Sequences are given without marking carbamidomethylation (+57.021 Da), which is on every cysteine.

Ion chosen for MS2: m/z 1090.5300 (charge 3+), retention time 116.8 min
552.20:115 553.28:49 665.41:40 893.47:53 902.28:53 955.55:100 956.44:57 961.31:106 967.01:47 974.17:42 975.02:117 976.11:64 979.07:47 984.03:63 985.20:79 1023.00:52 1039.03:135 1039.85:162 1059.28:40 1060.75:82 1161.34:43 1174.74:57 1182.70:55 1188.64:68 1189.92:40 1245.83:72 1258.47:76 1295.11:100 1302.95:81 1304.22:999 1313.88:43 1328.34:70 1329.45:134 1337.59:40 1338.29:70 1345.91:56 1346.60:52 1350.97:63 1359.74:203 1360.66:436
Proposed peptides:
#1 [+42.0106]-SLANRIEEIRCLCQYKLWNDLPSYGE, 90%
PTMs: acetylation on the N-terminus; Molecular formula: C143H221N39O45S2; Monoisotopic mass: 3268.5645 Da; Error: +1.1 ppm; Matched intensity: 26%; Backbone bonds with an ion: 8 of 25; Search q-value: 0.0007; From protein: Squalene synthase (erg9, P36596); Residues: 2-27; Precursor neutral mass: 3268.568 Da; Residues whose order the peaks leave open: S1-E8, I9-Q14, L17-W18, P22-E26
Peak annotations:
y5 552.20
y6 +L 665.41
b8 955.55
b14^2+ 893.47
b15^2+ +Y 975.02
b16^2+ +K 1039.03
b18^2+ +LW 1188.64
b19^2+ +N 1245.83
b20^2+ +D 1302.95
b21^2+ +L 1359.74
y5 isotope 553.28
b8 isotope 956.44

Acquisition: The material is from Schizosaccharomyces pombe OY26. The sample: strain: oy26; material: whole cell lysate; extract: in-gel digest with AspN. Protein digestion was performed with Asp-N. Tandem mass spectra were obtained on LTQ Orbitrap Elite by means of CID fragmentation. Fragments were measured at unit resolution, so match them within 0.5 m/z.